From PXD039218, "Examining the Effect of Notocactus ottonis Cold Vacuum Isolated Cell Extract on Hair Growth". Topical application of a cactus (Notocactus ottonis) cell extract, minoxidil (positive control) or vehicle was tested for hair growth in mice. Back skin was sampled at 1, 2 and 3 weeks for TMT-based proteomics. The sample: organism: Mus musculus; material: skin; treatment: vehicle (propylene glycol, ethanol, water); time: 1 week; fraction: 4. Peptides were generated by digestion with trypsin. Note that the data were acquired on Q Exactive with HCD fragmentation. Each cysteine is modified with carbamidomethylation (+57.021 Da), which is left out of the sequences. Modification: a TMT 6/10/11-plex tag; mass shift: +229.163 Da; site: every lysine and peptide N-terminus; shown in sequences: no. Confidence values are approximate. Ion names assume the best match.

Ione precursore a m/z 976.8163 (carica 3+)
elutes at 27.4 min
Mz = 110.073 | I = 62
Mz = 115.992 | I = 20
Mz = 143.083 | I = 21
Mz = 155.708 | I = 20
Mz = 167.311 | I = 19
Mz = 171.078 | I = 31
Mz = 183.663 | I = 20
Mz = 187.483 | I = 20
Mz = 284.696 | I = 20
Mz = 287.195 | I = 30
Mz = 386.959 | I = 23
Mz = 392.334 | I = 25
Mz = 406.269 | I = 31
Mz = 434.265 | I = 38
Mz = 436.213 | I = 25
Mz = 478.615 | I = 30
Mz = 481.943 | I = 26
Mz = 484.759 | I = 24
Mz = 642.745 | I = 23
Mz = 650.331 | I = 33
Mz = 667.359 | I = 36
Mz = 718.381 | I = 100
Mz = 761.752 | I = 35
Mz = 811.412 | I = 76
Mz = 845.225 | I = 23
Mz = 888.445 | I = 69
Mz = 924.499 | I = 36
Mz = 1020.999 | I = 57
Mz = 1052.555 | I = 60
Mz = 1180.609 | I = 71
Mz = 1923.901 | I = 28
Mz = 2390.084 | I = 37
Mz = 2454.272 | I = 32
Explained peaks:
667.359	y7
811.412	y9 +GS
924.499	y10 +I
1052.555	y12 +GA
1180.609	y13 +Q
1020.999	y23^2
287.195	b1 +G
434.265	b2 +F
718.381	b5 +P(ox)GN
888.445	b7 +P(ox)G
650.331	y7-NH3
406.269	a2
143.083	int AA
171.078	int P(ox)G
110.073	immonium H
Candidate: GFP(ox)GNP(ox)GPP(ox)GSP(ox)GAAGHQGAIGSP(ox)GPAGPR 0.30
Precursor neutral mass: 2927.427 Da